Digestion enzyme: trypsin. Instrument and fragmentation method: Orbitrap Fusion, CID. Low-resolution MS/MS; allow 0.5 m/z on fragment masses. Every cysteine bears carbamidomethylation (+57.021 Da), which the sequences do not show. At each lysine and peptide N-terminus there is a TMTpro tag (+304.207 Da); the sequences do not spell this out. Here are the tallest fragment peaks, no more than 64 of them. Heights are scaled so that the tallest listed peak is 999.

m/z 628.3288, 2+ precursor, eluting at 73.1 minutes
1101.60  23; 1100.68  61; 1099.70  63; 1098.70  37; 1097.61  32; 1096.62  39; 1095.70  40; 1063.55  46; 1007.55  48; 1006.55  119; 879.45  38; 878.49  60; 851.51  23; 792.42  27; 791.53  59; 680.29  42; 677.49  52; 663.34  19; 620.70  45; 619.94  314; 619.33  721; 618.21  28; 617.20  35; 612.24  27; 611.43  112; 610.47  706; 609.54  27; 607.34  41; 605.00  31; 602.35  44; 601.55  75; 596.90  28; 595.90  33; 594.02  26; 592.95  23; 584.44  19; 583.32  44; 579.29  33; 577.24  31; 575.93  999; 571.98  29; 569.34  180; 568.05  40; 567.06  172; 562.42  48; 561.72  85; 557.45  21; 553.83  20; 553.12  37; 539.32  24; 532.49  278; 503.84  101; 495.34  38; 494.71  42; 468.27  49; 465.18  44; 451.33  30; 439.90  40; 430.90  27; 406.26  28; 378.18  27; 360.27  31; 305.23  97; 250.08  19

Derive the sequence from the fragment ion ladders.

Precursor m/z 628.3288 at 2+ works out to 1254.643 Da neutral mass.

From the C-terminus, the y series, with water plus one proton (19.018) as its origin:
y? 250.08: +231.06 = a gap that could be A + C(+57.02)
y? 378.18: +128.10 = Q
y? 465.18: +87.00 = S
y? 579.29: +114.11 = N
y? 680.29: +101.00 = T
Step from the last y ion to MH+: 575.36 = a gap that could be D + R, after taking off the terminal +304.21

Starting from a proton (1.007), the b series reads from the N-terminus:
b1 406.26: +405.25 = T with the terminal +304.21
b? 677.49: +271.23 = a gap that could be D + R
b? 791.53: +114.04 = N
b? 878.49: +86.96 = S
b? 1006.55: +128.06 = Q
b? 1063.55: +57.00 = G
Delta mass, final b ion to full peptide (MH+ minus water): 174.09 = tentatively S + S

The complement of y 680.29 lies 170.11 from b 406.26: a gap that could be A + V, or G + L/I

What the steps support is T{170.11}TNSQG{174.09}; they leave the rest open.

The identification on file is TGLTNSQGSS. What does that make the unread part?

GL weighs 170.106, for the gap of 170.11.
SS weighs 174.064, for the gap of 174.09.
Whole peptide: calculated 1254.638 Da, measured 1254.643.

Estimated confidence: firm, 99%
Matched peaks: y3 +GSS at 250.08 | y4 +Q at 378.18 | y5 +S at 465.18 | y6 +N at 579.29 | y7 +T at 680.29 | b1 +T at 406.26 | b4 +GLT at 677.49 | b5 +N at 791.53 | b6 +S at 878.49 | b7 +Q at 1006.55 | b8 +G at 1063.55 | y7-NH3 at 663.34 | p-H2O++ at 619.33 | b5 13C at 792.42 | b6 13C at 879.45 | b7 13C at 1007.55